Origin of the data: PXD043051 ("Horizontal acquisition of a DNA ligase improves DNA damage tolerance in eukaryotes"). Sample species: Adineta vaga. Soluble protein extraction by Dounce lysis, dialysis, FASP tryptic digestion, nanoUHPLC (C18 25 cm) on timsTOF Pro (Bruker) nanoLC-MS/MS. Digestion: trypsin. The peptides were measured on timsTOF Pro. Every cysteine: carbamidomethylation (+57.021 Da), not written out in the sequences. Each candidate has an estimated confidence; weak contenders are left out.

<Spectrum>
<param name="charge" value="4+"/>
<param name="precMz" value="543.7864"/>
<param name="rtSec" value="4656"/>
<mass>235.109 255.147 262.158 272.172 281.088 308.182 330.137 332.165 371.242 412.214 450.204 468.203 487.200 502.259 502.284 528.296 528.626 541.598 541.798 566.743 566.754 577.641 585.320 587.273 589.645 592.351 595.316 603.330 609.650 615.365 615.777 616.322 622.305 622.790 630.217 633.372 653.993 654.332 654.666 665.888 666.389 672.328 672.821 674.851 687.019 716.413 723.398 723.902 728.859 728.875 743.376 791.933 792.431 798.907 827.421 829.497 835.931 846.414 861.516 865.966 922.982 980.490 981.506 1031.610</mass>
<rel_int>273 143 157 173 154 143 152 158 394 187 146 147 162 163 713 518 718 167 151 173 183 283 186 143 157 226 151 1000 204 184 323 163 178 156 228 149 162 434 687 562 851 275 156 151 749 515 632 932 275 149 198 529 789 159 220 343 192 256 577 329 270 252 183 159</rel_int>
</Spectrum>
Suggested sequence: LVDDFHDFRPTILTMVPR
Probability: 0.99
Modifications: none
Molecular formula: C99H154N26O27S
Calculated monoisotopic mass: 2171.1197 Da
Backbone bonds with an ion: 13 of 17
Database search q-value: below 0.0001
Source protein: long-chain-fatty-acid--CoA ligase (BJG266_LOCUS48536, A0A815Z7Z1)
Observed mass: 2171.116 Da
Order not fixed by the main ion series: D4-F5, R9-T11, P17-R18
Fragment annotation: 255.147 = y2-NH3 | 272.172 = y2 | 332.165 = internal TMV | 371.242 = y3 | 502.284 = y4 | 528.296 = y13+++ | 528.626 = y13+++ isotope | 585.320 = y5-H2O | 592.351 = y10++ | 603.330 = y5 | 653.993 = y16+++ | 665.888 = y11++ | 666.389 = y11++ isotope | 672.328 = b11++ | 687.019 = y17+++ | 716.413 = y6 | 723.398 = y12++ | 723.902 = y12++ isotope | 728.859 = b12++ | 791.933 = y13++ | 792.431 = y13++ isotope | 827.421 = b14-NH3++ | 829.497 = y7 | 835.931 = b14++ | 922.982 = y15++ | 980.490 = y16++